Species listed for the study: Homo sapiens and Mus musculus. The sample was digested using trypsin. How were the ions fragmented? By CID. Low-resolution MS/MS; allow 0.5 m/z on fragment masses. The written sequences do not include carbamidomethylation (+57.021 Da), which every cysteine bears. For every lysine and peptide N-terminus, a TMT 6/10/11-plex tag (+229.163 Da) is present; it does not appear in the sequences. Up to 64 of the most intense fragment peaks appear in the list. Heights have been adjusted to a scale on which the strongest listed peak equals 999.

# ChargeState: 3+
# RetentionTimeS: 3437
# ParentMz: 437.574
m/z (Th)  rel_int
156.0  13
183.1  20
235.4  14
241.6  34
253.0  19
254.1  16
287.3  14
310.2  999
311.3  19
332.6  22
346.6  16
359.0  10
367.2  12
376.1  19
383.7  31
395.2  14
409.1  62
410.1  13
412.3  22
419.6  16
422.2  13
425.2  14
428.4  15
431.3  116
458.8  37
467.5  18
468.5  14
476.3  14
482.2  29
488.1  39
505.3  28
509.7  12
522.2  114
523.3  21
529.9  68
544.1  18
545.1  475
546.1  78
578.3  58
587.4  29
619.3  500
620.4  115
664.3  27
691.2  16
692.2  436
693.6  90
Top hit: M[Oxidation]AGSVDEK
Estimated confidence: 55%
Other contenders: -
Observed mass: 1309.700 Da
Labelled peaks:
458.8 → y7-H2O²⁺